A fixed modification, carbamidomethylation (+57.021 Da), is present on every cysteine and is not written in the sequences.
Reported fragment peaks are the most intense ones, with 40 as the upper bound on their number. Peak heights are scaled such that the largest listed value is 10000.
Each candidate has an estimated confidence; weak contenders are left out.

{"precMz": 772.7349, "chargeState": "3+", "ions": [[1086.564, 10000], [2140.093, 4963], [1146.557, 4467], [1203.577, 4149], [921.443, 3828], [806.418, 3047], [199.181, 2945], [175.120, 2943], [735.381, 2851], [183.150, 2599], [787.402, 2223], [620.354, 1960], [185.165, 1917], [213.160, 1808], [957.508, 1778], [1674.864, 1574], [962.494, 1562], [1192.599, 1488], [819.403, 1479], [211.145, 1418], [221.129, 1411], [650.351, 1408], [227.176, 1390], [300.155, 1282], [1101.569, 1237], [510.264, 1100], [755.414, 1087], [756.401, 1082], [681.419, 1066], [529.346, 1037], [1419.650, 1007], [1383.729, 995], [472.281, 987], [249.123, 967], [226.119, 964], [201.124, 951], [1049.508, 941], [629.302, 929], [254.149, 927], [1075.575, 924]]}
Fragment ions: 175.120 [y1] | 620.354 [y5] | 735.381 [y6] | 806.418 [y7] | 921.443 [y8] | 1049.508 [y9] | 1146.557 [y10] | 1203.577 [y11] | 1419.650 [y13] | 213.160 [b2] | 185.165 [a2]
Peptide call: IVLNSSIAVSEGPQDADNFLAR
Reliability: high, 90%
Mods: none
Formula: C100H162N28O35
Precursor mass error: +3.1 ppm
Share of listed intensity explained: 36%
Source protein: NAD(P)H azoreductase (azoB3, A0ABY3Z1D2)
Organism: Streptomyces rimosus
Observed mass: 2315.183 Da
Residues whose order the peaks leave open: I1-V2, L3-V9, S10-E11, N18-A21

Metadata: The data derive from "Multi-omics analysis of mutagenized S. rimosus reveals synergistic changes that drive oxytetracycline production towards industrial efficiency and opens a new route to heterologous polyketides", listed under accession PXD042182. Species sampled: Streptomyces rimosus subsp. rimosus. Recorded for this sample: material: cells. Digestion enzyme: trypsin. Measured on Q Exactive HF. These are deconvoluted peaks, so an ion of higher charge, the precursor included, can appear at its 1+ m/z.